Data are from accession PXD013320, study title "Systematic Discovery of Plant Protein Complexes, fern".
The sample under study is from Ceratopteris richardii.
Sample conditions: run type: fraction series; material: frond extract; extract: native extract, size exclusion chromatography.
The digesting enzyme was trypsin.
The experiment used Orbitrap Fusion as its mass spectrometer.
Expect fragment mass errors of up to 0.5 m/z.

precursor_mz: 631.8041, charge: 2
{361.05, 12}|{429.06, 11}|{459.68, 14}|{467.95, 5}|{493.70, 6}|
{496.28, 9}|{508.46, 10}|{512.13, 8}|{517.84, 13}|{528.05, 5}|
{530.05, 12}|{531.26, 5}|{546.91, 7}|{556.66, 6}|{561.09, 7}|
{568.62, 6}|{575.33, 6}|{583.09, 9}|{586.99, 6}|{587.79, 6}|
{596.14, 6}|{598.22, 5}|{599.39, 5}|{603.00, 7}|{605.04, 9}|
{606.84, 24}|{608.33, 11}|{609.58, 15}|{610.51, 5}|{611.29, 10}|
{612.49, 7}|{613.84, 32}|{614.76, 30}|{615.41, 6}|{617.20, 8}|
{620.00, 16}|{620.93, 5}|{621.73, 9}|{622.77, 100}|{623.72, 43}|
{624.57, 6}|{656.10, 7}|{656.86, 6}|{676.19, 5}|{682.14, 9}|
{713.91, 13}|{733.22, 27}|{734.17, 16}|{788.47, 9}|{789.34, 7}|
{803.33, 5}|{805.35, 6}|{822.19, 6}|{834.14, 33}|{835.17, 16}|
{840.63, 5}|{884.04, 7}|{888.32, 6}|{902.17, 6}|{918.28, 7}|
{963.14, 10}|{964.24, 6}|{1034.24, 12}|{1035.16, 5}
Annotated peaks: y2 (361.05), b4 (429.06), b5-H2O (512.13), y9^2 (517.84), b5 (530.05), y4 (561.09), parent-H2O^2 (622.77), y5 (676.19), y6 (733.22), y6+i (734.17), y7 (834.14), y7+i (835.17), b9 (902.17), y8 (963.14), y8+i (964.24), y9 (1034.24), y9+i (1035.16)
Sequence: LDAETGDTVWR
ID confidence: 99%
Mods: none; Formula: C54H83N15O20; Precursor mass error: -0.2 ppm; Explained intensity: 40%; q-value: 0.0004; Source protein: Pyrrolo-quinoline quinone repeat domain-containing protein (KP509_09G015500, A0A8T2U5L0); Observed mass: 1261.594 Da